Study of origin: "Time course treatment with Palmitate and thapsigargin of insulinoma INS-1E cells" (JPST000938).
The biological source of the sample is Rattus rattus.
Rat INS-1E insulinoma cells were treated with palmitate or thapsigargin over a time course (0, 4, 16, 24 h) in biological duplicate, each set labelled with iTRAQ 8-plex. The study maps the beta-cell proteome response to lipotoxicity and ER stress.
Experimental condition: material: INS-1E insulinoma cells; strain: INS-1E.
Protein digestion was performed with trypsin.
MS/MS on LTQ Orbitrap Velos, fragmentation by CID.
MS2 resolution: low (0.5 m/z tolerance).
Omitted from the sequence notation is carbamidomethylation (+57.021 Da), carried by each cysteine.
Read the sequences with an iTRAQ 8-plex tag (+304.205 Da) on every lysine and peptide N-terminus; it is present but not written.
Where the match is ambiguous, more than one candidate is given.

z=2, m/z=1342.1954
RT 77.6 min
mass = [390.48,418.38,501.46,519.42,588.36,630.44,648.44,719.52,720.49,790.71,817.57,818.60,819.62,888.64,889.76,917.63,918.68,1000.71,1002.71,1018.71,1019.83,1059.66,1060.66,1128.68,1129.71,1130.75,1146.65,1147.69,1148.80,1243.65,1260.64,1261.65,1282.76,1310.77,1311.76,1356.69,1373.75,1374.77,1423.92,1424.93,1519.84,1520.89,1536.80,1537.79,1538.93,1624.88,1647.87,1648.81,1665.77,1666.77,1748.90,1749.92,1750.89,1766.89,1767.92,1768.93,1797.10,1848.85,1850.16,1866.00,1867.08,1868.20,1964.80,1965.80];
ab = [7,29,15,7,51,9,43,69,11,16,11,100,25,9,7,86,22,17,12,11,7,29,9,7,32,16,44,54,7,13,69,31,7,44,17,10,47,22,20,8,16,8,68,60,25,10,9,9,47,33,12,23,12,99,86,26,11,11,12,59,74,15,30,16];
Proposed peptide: LTEAVVTEYLNSGNANDAVSGVR
Est. probability: 99%
Alternatives: n/a
Formula: C107[13C]7H187N32[15N]O41; Theoretical neutral mass: 2682.3767 Da; Error: -0.2 ppm; Backbone bonds with an ion: 15 of 22; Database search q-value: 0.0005; Neutral mass: 2682.376 Da; Order not shown by the fragments: L1-T2, N16-D17, A18-R23
Matched peaks: {"a1": 390.48, "b1 or y4": 418.38, "b2-H2O": 501.46, "b2": 519.42, "y6": 588.36, "b3-H2O": 630.44, "b3": 648.44, "b4": 719.52, "b4 isotope": 720.49, "a5": 790.71, "y8": 817.57, "b5": 818.60, "b5 isotope": 819.62, "y9": 888.64, "b6": 917.63, "b6 isotope": 918.68, "b7-H2O": 1000.71, "y10": 1002.71, "b7": 1018.71, "b7 isotope": 1019.83, "y11": 1059.66, "y11 isotope": 1060.66, "y12-H2O": 1128.68, "b8-H2O": 1129.71, "b8-H2O isotope": 1130.75, "y12": 1146.65, "b8": 1147.69, "b8 isotope": 1148.80, "y13-NH3": 1243.65, "y13": 1260.64, "y13 isotope": 1261.65, "a9": 1282.76, "b9": 1310.77, "b9 isotope": 1311.76, "y14-NH3": 1356.69, "y14": 1373.75, "y14 isotope": 1374.77, "b10": 1423.92, "b10 isotope": 1424.93, "b11-H2O or y15-NH3": 1519.84, "y15": 1536.80, "y15 isotope": 1537.79, "b12": 1624.88, "y16-H2O": 1647.87, "y16": 1665.77, "y16 isotope": 1666.77, "y17-H2O": 1748.90, "y17-NH3": 1749.92, "y17-NH3 isotope": 1750.89, "y17": 1766.89, "y17 isotope": 1767.92, "y18": 1866.00, "b15": 1867.08, "b15 isotope": 1868.20}